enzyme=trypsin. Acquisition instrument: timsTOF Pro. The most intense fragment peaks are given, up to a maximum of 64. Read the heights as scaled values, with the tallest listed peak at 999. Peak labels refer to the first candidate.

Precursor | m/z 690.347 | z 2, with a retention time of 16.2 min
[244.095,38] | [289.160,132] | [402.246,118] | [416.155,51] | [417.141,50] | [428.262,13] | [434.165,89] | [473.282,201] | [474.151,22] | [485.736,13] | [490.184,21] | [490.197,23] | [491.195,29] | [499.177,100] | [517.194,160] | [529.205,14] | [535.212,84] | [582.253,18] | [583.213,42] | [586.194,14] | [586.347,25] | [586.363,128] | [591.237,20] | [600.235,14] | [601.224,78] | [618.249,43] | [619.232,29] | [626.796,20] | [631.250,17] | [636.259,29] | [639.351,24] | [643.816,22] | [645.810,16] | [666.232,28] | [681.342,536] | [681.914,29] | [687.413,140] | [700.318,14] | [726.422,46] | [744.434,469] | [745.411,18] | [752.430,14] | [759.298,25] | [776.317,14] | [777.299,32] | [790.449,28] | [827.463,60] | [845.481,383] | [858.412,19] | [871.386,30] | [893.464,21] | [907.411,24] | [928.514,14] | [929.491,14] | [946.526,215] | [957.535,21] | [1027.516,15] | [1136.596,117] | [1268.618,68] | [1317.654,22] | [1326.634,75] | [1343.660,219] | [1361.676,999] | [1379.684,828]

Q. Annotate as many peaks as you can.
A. [(289.160, "y3 +GGR"), (402.246, "y4 +L"), (473.282, "y5 +A"), (586.363, "y6 +L"), (687.413, "y7 +T"), (744.434, "y8 +G"), (845.481, "y9 +T"), (946.526, "y10 +T"), (1136.596, "y11 +W(+3.99)"), (244.095, "b2 +QD"), (434.165, "b3 +W(+3.99)"), (535.212, "b4 +T"), (636.259, "b5 +T"), (907.411, "b8 +GTL"), (726.422, "y8-H2O"), (827.463, "y9-H2O"), (928.514, "y10-H2O"), (929.491, "y10-NH3"), (416.155, "b3-H2O"), (417.141, "b3-NH3"), (618.249, "b5-H2O"), (619.232, "b5-NH3"), (776.317, "b7-H2O"), (777.299, "b7-NH3"), (681.342, "precursor-H2O(2+)"), (1379.684, "precursor")]

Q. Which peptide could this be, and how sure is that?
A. QDW(+3.99)TTGTLALGGR (90%)